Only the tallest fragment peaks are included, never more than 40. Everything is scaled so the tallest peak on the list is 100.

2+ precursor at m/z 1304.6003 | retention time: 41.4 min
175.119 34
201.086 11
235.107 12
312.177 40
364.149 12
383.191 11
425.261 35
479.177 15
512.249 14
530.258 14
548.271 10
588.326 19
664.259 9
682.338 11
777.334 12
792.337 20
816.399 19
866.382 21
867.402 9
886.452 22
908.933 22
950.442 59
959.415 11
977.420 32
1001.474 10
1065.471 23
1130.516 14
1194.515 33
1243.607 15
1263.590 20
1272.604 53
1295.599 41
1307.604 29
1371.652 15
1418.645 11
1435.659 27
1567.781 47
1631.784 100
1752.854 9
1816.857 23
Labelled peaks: 175.119 y1; 312.177 y2; 425.261 y3; 588.326 y4; 950.442 y8; 1065.471 y9; 1194.515 y10; 1307.604 y11; 1435.659 y12; 1631.784 y14; 816.399 y14^2; 1816.857 y16; 908.933 y16^2; 201.086 b2; 548.271 b5; 792.337 b7; 977.420 b9; 886.452 y8-CH4SO; 1001.474 y9-CH4SO; 1130.516 y10-CH4SO; 1243.607 y11-CH4SO; 1371.652 y12-CH4SO; 1418.645 y12-NH3; 1567.781 y14-CH4SO; 1752.854 y16-CH4SO; 383.191 b4-H2O; 530.258 b5-H2O; 959.415 b9-H2O; 1272.604 prec-CH4SO^2; 1295.599 prec-H2O^2; 235.107 internal SF; 364.149 internal SFE; 479.177 internal SFED; 682.338 internal PVQLED
Leading candidate: EALSFEDGQPVQLEDGSM(ox)AYIHR [99%]
Error: -1.9 ppm; Intensity explained: 91%; Protein's organism: Homo sapiens; Residues the ladder does not order: E1-A2, L3-F5, E6-D7, G8-Q9, P10-V11, G16-A19

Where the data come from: Taxonomy: Homo sapiens. Proteins were digested with trypsin. Ion dissociation was performed by HCD.